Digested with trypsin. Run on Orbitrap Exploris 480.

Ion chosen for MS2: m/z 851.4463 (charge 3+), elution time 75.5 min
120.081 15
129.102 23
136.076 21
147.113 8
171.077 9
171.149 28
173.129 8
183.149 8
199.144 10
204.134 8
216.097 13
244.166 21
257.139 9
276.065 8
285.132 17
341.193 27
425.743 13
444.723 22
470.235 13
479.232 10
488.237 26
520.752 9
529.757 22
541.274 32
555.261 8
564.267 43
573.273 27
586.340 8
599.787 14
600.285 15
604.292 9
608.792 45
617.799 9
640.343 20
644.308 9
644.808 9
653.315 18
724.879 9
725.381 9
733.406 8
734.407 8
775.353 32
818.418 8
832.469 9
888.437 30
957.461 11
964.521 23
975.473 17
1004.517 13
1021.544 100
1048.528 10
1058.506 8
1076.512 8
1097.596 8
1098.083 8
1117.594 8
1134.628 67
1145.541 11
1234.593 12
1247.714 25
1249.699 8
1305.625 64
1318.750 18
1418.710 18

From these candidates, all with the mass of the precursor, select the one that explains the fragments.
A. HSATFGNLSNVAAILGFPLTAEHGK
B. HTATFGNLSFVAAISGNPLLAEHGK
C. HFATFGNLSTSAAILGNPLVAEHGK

Best fit: C
Matched b and y ions per candidate: 6 for A, 6 for B and 25 for C.

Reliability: 99%
Identified fragments:
- 147.113: y1
- 204.134: y2
- 341.193: y3
- 470.235: y4
- 541.274: y5
- 640.343: y6
- 425.743: y8^2
- 964.521: y9
- 1021.544: y10
- 1134.628: y11
- 1247.714: y12
- 1318.750: y13
- 285.132: b2
- 604.292: b5
- 775.353: b7
- 888.437: b8
- 444.723: b8^2
- 975.473: b9
- 488.237: b9^2
- 1076.512: b10
- 1234.593: b12
- 617.799: b12^2
- 1305.625: b13
- 653.315: b13^2
- 1418.710: b14
- 129.102: y1-H2O
- 832.469: y8-H2O
- 1004.517: y10-NH3
- 1117.594: y11-NH3
- 957.461: b9-H2O
- 479.232: b9-H2O^2
- 1058.506: b10-H2O
- 529.757: b10-H2O^2
- 1145.541: b11-H2O
- 573.273: b11-H2O^2
- 608.792: b12-H2O^2
- 644.308: b13-H2O^2
- 644.808: b13-NH3^2
- 257.139: a2
- 1048.528: a10
- 120.081: imm. F